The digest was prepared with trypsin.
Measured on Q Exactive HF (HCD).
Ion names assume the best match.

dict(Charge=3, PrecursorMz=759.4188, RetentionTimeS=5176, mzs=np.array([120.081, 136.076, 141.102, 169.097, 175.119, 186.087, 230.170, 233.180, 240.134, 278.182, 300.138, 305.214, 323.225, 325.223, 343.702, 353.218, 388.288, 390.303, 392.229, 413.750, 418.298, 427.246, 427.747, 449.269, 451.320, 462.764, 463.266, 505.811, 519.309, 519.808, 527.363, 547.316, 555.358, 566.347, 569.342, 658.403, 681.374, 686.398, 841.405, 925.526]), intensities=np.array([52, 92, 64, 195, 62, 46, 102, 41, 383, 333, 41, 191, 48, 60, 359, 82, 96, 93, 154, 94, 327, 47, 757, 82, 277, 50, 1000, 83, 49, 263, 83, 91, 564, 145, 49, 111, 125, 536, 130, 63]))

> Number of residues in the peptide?
15 residues in total.

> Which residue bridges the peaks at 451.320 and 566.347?
Observed 115.027, residue mass 115.027, matched to aspartate (D).

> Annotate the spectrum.
451.320 [y1] | 566.347 [y2] | 681.374 [y3] | 841.405 [y4] | 418.298 [b1] | 555.358 [b2] | 278.182 [b2++] | 686.398 [b3] | 343.702 [b3++] | 392.229 [b4++] | 427.747 [b5++] | 925.526 [b6] | 463.266 [b6++] | 519.808 [b7++] | 569.342 [b8++] | 390.303 [a1] | 527.363 [a2] | 658.403 [a3] | 141.102 [int. PA-CO] | 169.097 [int. PA] | 186.087 [int. AN] | 240.134 [int. PAA] | 300.138 [int. MPA] | 353.218 [int. PAAL] | 305.214 [whole tag]

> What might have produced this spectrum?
{"(tmtpro)-IHMPAALVANLC(cam)DDK(tmtpro)": "very high, 99%"}